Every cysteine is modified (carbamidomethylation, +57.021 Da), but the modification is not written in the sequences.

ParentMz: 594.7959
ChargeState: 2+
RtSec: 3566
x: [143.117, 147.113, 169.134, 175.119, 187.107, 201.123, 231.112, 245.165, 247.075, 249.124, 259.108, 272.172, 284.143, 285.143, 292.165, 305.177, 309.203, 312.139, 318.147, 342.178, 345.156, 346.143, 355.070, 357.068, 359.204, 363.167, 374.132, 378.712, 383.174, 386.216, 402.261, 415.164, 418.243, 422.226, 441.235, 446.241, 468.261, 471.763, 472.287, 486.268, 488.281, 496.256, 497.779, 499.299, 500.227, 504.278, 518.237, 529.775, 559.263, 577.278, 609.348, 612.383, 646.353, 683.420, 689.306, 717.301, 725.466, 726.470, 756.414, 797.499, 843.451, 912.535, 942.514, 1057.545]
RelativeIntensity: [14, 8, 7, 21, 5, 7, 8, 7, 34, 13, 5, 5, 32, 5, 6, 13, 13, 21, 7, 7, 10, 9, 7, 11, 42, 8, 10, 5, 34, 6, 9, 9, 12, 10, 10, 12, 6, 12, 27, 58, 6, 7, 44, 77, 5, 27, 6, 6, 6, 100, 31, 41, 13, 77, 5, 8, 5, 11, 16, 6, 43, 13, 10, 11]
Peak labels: 175.119 [y1] | 359.204 [y3] | 472.287 [y4] | 609.348 [y5] | 305.177 [y5(2+)] | 756.414 [y6] | 378.712 [y6(2+)] | 843.451 [y7] | 422.226 [y7(2+)] | 942.514 [y8] | 471.763 [y8(2+)] | 1057.545 [y9] | 247.075 [b2] | 346.143 [b3] | 717.301 [b6] | 342.178 [y3-NH3] | 415.164 [b4-H2O] | 318.147 [a3] | 689.306 [a6]
Hits:
* MDVSFHLPSR (confidence 99%)
PTMs: none | Elemental formula: C52H81N15O15S | Cleavages seen: 8 of 9 | From protein: Complement C3 (C3, P01027) | Position in protein: 1294-1303 | Cleavage: one end was not made by the enzyme

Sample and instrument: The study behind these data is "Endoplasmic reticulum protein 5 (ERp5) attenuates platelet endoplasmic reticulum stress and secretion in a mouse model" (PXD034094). Species: Mus musculus. Recorded for this sample: genotype: wild type; material: platelet releasate; treatment: thrombin 0.5 U/ml; time: 5 min; sex: male. The sample was digested using trypsin. Acquired on Q Exactive HF with HCD.